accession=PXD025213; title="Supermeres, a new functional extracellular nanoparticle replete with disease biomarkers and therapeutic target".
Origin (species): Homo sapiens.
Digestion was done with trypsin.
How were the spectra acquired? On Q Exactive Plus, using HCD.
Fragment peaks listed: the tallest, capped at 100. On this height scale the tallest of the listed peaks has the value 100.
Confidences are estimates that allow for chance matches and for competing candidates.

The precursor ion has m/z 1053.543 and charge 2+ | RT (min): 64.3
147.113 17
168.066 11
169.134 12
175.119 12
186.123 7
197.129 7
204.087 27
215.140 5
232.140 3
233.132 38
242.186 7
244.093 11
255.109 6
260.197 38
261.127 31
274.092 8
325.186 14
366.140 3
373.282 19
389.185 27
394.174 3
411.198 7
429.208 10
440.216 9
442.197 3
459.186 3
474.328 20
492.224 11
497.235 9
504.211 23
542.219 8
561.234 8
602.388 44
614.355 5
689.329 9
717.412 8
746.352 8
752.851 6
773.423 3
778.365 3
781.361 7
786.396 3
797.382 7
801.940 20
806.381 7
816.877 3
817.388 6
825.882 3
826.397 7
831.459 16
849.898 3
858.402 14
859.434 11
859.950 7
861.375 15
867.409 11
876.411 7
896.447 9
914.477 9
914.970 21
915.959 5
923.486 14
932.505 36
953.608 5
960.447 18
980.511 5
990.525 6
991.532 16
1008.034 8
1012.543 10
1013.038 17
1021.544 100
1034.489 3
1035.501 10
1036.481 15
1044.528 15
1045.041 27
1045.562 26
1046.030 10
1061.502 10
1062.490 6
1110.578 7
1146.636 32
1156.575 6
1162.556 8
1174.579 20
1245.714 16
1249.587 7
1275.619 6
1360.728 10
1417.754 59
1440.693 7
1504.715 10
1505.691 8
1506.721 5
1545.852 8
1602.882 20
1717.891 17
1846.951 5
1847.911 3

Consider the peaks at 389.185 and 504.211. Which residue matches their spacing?
They sit 115.026 apart, and that matches aspartate (D) (residue mass 115.027).

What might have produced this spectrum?
M(ox)IQDGKGDVTITNDGATILK [99%]

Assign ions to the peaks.
147.113 y1, 260.197 y2, 373.282 y3, 474.328 y4, 602.388 y6, 717.412 y7, 831.459 y8, 932.505 y9, 1146.636 y11, 1245.714 y12, 1360.728 y13, 1417.754 y14, 1545.852 y15, 773.423 y15²⁺, 1602.882 y16, 801.940 y16²⁺, 1717.891 y17, 923.486 y18²⁺, 261.127 b2, 389.185 b3, 504.211 b4, 561.234 b5, 689.329 b6, 746.352 b7, 861.375 b8, 960.447 b9, 1061.502 b10, 1174.579 b11, 1275.619 b12, 752.851 b14²⁺, 781.361 b15²⁺, 816.877 b16²⁺, 867.409 b17²⁺, 242.186 y2-H2O, 614.355 y12-H2O²⁺, 914.970 y18-NH3²⁺, 197.129 b2-CH4SO, 325.186 b3-CH4SO, 440.216 b4-CH4SO, 497.235 b5-CH4SO, 797.382 b8-CH4SO, 896.447 b9-CH4SO, 1110.578 b11-CH4SO, 1156.575 b11-H2O, 1440.693 b14-CH4SO, 858.402 b17-H2O²⁺, 233.132 a2, 1021.544 p-CH4SO²⁺, 1044.528 p-H2O²⁺, 186.123 int. GK, 215.140 int. TI, 244.093 int. QD, 429.208 int. QDGK

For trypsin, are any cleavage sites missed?
Total missed: 1 (after K6).

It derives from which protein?
T-complex protein 1 subunit delta (CCT4, P50991), residues 60 to 79.

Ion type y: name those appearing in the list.
y1, y2, y3, y4, y6, y7, y8, y9, y11, y12, y13, y14, y15, y16, y17 and y18.

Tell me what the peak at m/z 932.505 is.
m/z 932.505 represents y9, namely the last 9 residues (TNDGATILK), charge 1+.